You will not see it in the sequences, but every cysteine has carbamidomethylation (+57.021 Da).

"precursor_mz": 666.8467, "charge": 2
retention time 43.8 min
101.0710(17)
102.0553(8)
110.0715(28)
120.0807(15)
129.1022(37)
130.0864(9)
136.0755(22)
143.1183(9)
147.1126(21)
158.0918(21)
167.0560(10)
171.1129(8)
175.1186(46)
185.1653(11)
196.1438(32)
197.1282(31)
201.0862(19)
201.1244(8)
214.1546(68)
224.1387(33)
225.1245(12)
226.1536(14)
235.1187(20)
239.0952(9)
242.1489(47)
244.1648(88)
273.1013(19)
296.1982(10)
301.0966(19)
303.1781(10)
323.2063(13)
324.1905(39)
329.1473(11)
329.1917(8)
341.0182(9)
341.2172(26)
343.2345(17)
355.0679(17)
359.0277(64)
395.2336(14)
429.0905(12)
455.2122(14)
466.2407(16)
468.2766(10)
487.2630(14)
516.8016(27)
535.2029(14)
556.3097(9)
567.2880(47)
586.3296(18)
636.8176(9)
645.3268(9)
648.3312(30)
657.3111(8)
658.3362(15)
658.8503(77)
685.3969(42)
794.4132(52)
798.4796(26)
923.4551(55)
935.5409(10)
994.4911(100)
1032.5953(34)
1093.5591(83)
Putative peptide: (+26.02)-NCPHIVVGTPGR
Confidence: high
Modified residues: an acetaldehyde adduct on the N-terminus
Mass error: +1.5 ppm
Cleavages seen: 8 of 11
Species: Mus musculus
Observed mass: 1331.679 Da
Labelled peaks: 110.07 = immonium H | 158.09 = y1-17 | 175.12 = y1 | 273.10 = a2 | 301.10 = b2 | 329.19 = y3 | 468.28 = y9^2 | 487.26 = y5 | 516.80 = y10^2 | 535.20 = b4 | 586.33 = y6 | 658.34 = precursor-17^2 | 685.40 = y7 | 798.48 = y8 | 935.54 = y9 | 1032.60 = y10

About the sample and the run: Sample species: Mus musculus. Recorded for this sample: strain: C57BL/6; material: jejunum enterocytes. Protease used: trypsin. The peptide ions were fragmented by HCD.